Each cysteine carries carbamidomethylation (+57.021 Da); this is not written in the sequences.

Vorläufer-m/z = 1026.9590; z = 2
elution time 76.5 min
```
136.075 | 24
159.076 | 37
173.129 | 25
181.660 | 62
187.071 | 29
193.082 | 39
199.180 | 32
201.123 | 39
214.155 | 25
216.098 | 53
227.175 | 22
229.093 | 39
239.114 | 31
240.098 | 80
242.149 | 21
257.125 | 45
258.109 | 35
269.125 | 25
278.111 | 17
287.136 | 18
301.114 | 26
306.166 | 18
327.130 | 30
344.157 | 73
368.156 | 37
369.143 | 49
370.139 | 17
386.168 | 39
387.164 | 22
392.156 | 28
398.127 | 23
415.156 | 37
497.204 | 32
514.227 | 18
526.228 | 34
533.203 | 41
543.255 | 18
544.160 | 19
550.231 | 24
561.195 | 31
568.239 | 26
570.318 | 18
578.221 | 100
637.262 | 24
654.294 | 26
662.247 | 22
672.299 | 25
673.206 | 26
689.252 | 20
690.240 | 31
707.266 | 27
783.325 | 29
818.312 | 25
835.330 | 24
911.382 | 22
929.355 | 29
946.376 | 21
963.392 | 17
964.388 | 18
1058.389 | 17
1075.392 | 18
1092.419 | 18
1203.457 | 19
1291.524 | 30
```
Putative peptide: DANNYEQQEQASQQILSS - confident
Mods: none | Error: +0.1 ppm | Backbone bonds with an ion: 11 of 17 | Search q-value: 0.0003 | Order not shown by the fragments: D1-A2, Q10-A11, S12-I15
Ion assignments: Imm-Y at 136.075, a2+ at 159.076, b2+ at 187.071, y2+ at 193.082, int. QAS-H2O at 269.125, int. QAS at 287.136, b3+ at 301.114, y3+ at 306.166, int. SQQ at 344.157, int. EQQ-H2O at 368.156, int. EQQ at 386.168, a4+ at 387.164, int. NNY at 392.156, b4-NH3+ at 398.127, b4+ at 415.156, int. QQEQ at 514.227, b5-NH3+ at 561.195, b5+ at 578.221, b6-H2O+ at 689.252, b6-NH3+ at 690.240, b6+ at 707.266, b7+ at 835.330, b8+ at 963.392, b8+ M+1 at 964.388, b9-NH3+ at 1075.392, b9+ at 1092.419, b10-NH3+ at 1203.457, b11+ at 1291.524

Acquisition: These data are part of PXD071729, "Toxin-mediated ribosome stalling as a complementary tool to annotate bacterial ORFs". Species of origin: Mycobacterium tuberculosis H37Rv. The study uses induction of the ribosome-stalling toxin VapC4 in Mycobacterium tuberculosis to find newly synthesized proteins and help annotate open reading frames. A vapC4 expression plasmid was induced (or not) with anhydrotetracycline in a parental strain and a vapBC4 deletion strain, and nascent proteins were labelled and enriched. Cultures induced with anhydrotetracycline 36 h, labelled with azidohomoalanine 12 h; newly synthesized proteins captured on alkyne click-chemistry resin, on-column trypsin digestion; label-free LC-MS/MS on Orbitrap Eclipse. Digestion was done with trypsin. The data come from Orbitrap Eclipse.